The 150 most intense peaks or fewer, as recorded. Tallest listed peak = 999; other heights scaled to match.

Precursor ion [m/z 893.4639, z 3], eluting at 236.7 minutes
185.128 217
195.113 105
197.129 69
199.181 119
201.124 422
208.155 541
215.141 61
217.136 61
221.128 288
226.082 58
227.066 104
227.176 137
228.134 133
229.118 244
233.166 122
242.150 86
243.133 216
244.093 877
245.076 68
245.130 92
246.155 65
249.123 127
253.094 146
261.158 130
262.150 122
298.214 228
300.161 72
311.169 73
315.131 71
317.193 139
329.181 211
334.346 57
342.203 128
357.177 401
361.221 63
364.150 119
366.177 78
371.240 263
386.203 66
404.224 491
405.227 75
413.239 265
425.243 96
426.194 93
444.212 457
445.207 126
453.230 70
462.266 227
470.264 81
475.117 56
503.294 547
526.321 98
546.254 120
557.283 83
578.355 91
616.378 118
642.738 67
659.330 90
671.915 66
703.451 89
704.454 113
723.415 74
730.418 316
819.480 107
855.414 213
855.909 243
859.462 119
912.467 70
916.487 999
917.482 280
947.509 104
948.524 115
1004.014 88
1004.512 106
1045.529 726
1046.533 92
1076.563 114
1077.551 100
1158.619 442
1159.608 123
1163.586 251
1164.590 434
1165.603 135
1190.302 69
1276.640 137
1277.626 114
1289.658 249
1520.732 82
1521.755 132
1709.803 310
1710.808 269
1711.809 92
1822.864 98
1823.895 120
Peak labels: 246.16 = y2 | 317.19 = y3 | 404.22 = y4 | 503.29 = y5 | 616.38 = y6 | 730.42 = y7 | 859.46 = y8 | 916.49 = y9 | 1045.53 = y10 | 1158.62 = y11 | 1289.66 = y12 | 249.12 = b2 | 364.15 = b3 | 1520.73 = b14 | 300.16 = y3-NH3 | 546.25 = b5-H2O | 659.33 = b6-H2O | 221.13 = a2 | 315.13 = int. QDA | 329.18 = int. VSAA | 357.18 = int. IQD | 470.26 = int. LIQD | 405.23 = y4 iso1 | 1046.53 = y10 iso1
Sequence: TFDSLIQDALDGLMLEGENIVSAAR (confidence 99%)
Monoisotopic mass: 2677.3269 Da | Mass error: +16.0 ppm | Intensity explained: 35% | Bond coverage: 13 of 24 | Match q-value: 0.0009 | Protein's organism: Felis catus | Observed mass: 2677.370 Da

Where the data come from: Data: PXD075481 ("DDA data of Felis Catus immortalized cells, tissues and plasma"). The sample comes from Felis catus. The sample: material: brain tissue; health: healthy. Protein cleavage by trypsin. MS instrument: Q Exactive HF | fragmentation: HCD.